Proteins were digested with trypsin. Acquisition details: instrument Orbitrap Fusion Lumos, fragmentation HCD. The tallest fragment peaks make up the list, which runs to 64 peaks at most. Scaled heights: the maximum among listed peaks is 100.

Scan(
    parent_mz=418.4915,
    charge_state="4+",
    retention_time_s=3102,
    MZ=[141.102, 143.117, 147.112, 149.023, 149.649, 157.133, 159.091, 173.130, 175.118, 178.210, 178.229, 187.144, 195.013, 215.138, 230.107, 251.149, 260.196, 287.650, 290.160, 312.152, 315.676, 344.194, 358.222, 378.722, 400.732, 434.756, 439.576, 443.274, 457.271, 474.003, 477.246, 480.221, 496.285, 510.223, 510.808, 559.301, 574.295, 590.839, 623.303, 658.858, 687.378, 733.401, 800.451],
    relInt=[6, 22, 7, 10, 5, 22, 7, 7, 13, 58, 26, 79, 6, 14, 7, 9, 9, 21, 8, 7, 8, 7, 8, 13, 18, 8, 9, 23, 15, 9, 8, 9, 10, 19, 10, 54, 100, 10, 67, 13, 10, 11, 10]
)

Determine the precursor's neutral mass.
By the relation M = (m/z − 1.00728) × 4, M is 1669.937 Da.

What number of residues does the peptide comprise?
Residue count: 14.

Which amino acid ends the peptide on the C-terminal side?
Residue: arginine (R).

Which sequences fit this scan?
* ALGLHK[+114.0429]LHLPNTSR (0.99)

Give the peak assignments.
| m/z | ion |
|---|---|
| 157.13 | a2 |
| 175.12 | y1 |
| 287.65 | y5²⁺ |
| 344.19 | y6²⁺ |
| 400.73 | y13⁴⁺ |
| 439.58 | y10³⁺ |
| 477.25 | y4 |
| 496.29 | y12³⁺ |
| 574.30 | y5 |
| 658.86 | y10²⁺ |
| 687.38 | y6 |
| 800.45 | y13²⁺ |